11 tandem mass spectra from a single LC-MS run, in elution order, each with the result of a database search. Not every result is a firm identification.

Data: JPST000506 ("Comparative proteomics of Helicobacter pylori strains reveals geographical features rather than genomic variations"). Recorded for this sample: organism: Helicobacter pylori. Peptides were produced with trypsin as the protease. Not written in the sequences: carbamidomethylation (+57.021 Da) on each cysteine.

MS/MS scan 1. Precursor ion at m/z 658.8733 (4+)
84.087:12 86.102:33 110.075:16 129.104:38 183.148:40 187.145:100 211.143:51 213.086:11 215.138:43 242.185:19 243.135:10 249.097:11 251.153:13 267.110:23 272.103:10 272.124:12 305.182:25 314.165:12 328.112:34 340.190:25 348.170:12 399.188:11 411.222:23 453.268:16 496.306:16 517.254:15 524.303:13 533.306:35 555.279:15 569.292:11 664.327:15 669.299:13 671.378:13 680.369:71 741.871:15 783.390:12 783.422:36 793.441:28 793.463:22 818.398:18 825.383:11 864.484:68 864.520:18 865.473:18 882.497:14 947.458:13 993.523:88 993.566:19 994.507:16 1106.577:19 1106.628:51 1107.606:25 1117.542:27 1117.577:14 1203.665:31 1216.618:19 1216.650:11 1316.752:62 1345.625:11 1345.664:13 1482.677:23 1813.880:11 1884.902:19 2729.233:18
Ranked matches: no confident match

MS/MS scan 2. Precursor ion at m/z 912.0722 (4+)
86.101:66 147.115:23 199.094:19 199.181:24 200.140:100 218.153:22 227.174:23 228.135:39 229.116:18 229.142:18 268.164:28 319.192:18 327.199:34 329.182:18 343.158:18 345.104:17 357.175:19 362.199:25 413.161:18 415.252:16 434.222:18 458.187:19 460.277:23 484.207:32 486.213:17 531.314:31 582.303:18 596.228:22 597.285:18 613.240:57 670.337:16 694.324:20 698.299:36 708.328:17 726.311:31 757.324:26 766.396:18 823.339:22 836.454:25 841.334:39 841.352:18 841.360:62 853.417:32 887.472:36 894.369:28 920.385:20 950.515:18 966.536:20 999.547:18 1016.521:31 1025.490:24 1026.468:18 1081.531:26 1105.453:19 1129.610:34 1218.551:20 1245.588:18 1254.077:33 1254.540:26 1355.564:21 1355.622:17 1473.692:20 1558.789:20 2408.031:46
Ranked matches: not identified
Seems to contain ions of: NLVGGEDFFTDLAHLNAYCYDATK [z=3] - b2 228.135, y4 434.222, y5 597.285, y6 757.324, y7 920.385, y10 1218.551

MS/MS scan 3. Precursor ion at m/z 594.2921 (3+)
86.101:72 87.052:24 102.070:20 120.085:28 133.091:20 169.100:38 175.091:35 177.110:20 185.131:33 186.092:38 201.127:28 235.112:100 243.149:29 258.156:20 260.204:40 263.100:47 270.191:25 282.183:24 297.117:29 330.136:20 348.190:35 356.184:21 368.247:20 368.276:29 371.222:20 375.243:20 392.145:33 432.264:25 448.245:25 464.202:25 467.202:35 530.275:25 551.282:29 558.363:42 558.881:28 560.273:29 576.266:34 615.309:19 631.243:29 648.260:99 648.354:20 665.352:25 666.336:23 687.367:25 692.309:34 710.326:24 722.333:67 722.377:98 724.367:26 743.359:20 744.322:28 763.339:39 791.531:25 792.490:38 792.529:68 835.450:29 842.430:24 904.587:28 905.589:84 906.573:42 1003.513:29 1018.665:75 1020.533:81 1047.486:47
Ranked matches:
1. DFEANAIGQIGEEFLK | probable, 90%
Peak labels:
a2 235.112
b6 648.260
y6 722.377
y9 1020.533
b2 263.100
b3 392.145
y9-NH3 1003.513
b6-NH3 631.243
y7 835.450
b7-NH3 744.322
y5 665.352

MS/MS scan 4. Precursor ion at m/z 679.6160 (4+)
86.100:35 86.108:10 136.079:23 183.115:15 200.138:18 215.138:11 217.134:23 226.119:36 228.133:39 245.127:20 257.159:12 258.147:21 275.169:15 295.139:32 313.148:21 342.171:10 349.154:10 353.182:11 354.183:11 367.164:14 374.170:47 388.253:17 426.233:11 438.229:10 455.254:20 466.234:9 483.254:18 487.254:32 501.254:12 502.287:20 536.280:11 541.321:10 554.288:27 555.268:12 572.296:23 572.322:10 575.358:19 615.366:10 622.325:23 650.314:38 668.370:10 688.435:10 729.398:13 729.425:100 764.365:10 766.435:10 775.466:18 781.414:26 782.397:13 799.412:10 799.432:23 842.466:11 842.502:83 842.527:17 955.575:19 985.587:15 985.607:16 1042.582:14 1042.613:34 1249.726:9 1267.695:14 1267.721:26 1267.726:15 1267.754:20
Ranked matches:
1. QVSSVALNPFELYPQSLINLNIQK | probable, 90%
Peak labels:
y6 729.425
y7 842.502
internal-PFE 374.170
b2 228.133
internal-PFELY 650.314
y9 1042.613
internal-PQS-H2O 295.139
internal-PFEL 487.254
b6-H2O 554.288
b8-H2O 781.414
b8 799.432
immonium Y 136.079
internal-PF-CO 217.134
b6 572.296
y2-NH3 258.147
internal-PQS 313.148
y4 502.287
internal-PF 245.127
y8 955.575
b5-H2O 483.254
a2 200.138
y3 388.253
y2 275.169
y11 1267.726
b8-NH3 782.397
y2-H2O 257.159
b5 501.254
b6-NH3 555.268
internal-PQSL 426.233
y5 615.366
b7-NH3 668.370
y11-H2O 1249.726

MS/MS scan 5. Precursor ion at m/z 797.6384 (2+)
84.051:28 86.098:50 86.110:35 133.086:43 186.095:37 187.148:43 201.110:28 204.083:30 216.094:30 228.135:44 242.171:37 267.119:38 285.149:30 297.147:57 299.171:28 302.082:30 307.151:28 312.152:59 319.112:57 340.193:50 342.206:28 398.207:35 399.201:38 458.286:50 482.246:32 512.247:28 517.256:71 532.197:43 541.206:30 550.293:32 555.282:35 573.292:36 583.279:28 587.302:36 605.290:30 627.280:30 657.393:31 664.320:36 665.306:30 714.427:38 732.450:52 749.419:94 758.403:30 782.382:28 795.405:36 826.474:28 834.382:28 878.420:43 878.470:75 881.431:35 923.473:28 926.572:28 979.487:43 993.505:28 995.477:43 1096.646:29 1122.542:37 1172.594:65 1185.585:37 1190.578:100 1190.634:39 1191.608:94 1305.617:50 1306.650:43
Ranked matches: no peptide assigned

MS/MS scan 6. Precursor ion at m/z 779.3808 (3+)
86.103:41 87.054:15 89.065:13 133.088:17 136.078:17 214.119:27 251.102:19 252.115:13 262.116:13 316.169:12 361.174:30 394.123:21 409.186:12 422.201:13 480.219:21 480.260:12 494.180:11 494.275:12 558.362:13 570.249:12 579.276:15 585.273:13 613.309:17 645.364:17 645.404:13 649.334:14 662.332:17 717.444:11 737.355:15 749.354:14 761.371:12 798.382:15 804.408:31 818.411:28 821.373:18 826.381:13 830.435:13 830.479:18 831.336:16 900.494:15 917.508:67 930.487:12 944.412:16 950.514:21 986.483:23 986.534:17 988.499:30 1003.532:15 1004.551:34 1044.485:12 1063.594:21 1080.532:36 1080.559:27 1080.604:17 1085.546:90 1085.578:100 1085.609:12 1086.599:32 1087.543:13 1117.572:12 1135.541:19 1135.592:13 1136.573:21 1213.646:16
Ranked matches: not identified

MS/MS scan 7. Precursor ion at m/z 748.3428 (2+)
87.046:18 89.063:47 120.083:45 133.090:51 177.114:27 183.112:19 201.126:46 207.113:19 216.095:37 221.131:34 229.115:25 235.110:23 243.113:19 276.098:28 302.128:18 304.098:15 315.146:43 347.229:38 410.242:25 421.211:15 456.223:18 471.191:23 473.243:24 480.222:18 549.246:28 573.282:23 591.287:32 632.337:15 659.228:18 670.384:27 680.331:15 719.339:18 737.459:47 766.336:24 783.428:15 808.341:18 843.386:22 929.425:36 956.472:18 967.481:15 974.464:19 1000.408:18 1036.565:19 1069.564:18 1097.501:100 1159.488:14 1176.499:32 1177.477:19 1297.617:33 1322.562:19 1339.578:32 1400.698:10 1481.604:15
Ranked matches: not identified

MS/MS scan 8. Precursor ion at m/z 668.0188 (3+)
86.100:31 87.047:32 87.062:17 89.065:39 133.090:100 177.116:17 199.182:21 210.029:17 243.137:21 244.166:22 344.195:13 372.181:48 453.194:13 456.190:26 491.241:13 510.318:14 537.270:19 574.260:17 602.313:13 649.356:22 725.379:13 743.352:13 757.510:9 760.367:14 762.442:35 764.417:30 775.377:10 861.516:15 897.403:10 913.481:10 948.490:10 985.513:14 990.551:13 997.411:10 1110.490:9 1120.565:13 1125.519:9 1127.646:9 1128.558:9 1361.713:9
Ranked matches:
1. GVLEEILEEEVIIEYPK | probable, 90%
Peak labels:
y6 762.442
y2 244.166
y5 649.356
y7 861.516
y8 990.551
y11 1361.713

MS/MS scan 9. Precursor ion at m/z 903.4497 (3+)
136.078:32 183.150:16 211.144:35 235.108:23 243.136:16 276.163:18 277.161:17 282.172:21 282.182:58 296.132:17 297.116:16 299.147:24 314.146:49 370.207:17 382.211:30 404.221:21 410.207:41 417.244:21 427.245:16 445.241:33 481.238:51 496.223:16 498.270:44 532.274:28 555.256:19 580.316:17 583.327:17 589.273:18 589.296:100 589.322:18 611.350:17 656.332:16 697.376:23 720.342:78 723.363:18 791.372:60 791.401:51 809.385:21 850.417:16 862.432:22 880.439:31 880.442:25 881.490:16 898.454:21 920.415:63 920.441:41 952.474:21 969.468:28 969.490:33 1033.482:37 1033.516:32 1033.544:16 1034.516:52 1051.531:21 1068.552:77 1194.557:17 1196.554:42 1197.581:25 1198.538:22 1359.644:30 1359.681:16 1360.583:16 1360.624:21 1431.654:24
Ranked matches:
1. QNAIALESAAVPLAYYLEAMGQQTR | confident, 99%
Peak labels:
y5 589.296
y6 720.342
b11 1068.552
y8 920.415
y7 791.372
b5-NH3 481.238
b3 314.146
b5 498.270
y10 1196.554
b4-NH3 410.207
internal-PL 211.144
internal-PLAY 445.241
b10 969.490
immonium Y 136.078
y9 1033.516
y11 1359.644
y4 532.274
b9-H2O 880.442
y3 404.221
b9 898.454
b10-NH3 952.474
b11-NH3 1051.531
y2 276.163
b7-NH3 723.363
internal-NAIA 370.207
b3-H2O 296.132
b6 611.350
b3-NH3 297.116

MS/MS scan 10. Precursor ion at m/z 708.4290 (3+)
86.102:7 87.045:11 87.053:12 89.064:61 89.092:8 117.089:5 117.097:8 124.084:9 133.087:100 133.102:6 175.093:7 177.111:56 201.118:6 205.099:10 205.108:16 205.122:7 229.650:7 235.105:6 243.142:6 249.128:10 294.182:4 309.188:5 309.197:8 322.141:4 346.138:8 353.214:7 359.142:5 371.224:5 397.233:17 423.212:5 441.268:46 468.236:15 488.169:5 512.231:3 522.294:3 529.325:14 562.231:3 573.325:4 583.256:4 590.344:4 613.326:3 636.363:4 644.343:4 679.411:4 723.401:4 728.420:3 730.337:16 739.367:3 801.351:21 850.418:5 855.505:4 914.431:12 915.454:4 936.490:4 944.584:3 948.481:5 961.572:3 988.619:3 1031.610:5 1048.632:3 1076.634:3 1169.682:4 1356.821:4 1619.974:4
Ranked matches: unknown

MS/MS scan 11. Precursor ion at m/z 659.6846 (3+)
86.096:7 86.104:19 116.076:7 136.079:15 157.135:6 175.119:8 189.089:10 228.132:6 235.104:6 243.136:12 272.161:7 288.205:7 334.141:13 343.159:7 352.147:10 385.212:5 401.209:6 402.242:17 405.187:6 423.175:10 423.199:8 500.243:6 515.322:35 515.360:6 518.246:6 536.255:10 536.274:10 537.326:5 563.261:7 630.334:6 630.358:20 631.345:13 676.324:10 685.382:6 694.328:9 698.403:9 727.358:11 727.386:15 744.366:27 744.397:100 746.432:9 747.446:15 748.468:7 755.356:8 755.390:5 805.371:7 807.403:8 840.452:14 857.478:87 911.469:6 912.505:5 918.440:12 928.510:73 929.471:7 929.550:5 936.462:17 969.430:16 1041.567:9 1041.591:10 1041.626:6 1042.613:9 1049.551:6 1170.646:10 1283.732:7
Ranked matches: none found